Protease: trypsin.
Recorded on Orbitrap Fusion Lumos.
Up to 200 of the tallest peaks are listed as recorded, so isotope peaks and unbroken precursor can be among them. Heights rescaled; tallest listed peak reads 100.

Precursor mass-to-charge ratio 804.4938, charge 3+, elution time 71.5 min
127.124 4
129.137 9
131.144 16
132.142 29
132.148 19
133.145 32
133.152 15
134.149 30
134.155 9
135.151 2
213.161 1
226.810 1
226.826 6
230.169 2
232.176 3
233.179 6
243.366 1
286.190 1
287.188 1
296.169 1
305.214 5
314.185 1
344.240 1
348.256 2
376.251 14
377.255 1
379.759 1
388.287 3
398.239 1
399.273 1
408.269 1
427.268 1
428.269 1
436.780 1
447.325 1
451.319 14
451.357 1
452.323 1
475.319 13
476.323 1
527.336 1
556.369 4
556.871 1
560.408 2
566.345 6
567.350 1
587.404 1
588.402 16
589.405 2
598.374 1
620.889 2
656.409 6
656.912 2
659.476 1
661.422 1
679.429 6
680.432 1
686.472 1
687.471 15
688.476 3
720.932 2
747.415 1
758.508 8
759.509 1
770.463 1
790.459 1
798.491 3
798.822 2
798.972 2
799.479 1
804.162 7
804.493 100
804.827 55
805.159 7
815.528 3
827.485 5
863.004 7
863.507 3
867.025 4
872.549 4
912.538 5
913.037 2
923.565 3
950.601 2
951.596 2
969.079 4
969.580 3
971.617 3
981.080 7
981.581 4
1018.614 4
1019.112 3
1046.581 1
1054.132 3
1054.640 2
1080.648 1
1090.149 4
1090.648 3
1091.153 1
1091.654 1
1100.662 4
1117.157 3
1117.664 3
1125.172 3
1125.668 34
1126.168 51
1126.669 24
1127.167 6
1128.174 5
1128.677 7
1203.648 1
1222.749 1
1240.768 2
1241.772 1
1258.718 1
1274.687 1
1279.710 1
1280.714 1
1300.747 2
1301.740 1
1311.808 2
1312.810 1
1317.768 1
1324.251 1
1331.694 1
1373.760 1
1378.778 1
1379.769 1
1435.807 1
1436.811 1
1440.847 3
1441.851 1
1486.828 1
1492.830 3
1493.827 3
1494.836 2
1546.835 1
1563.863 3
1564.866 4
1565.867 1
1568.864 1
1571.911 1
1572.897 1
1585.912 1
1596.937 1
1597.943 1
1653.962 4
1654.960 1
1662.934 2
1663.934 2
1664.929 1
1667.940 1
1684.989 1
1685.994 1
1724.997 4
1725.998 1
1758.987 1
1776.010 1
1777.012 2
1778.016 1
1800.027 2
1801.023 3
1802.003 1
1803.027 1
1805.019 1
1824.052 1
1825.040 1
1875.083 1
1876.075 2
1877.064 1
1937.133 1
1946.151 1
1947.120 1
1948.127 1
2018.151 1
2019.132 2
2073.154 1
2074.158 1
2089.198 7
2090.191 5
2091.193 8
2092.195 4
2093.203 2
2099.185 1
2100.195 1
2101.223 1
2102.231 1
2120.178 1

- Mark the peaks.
  451.32  y1
566.35  y2
679.43  y3
556.37  y4++
1240.77  y5
620.89  y5++
1311.81  y6
656.41  y6++
1440.85  y7
720.93  y7++
770.46  y8++
1596.94  y9
798.97  y9++
1653.96  y10
827.49  y10++
1725.00  y11
863.00  y11++
1824.05  y12
912.54  y12++
969.08  y13++
1018.61  y14++
376.25  b1
475.32  b2
588.40  b3
687.47  b4
758.51  b5
815.53  b6
872.55  b7
971.62  b8
1100.66  b9
1300.75  b11
867.03  b12++
923.57  b13++
981.08  b14++
661.42  y3-H2O
790.46  y9-NH3++
348.26  a1
447.33  a2
560.41  a3
659.48  a4
798.49  p-H2O+++
804.49  p+++
213.16  internal-VL
305.21  intact tag
127.12  tag reporter
129.14  tag reporter
131.14  tag reporter
132.14  tag reporter
132.15  tag reporter
133.15  tag reporter
133.15  tag reporter
134.15  tag reporter
134.16  tag reporter
135.15  tag reporter
377.26  b1 iso1
452.32  y1 iso1
476.32  b2 iso1
556.87  y4++ iso1
567.35  y2 iso1
589.41  b3 iso1
656.91  y6++ iso1
680.43  y3 iso1
688.48  b4 iso1
759.51  b5 iso1
798.82  p-H2O+++ iso1
799.48  y9++ iso1
804.83  p+++ iso1
805.16  p+++ iso2
863.51  y11++ iso1
913.04  y12++ iso1
969.58  y13++ iso1
981.58  b14++ iso1
1019.11  y14++ iso1
1241.77  y5 iso1
1301.74  b11 iso1
1312.81  y6 iso1
1441.85  y7 iso1
1597.94  y9 iso1
1654.96  y10 iso1
1726.00  y11 iso1
1825.04  y12 iso1

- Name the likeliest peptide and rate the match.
  (tmtpro)-AVLVAGGVEAEK(tmtpro)LDK(tmtpro)
Est. probability: 0.99

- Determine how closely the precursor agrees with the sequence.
  The calculated m/z is 804.4945, so the error is -0.9 ppm.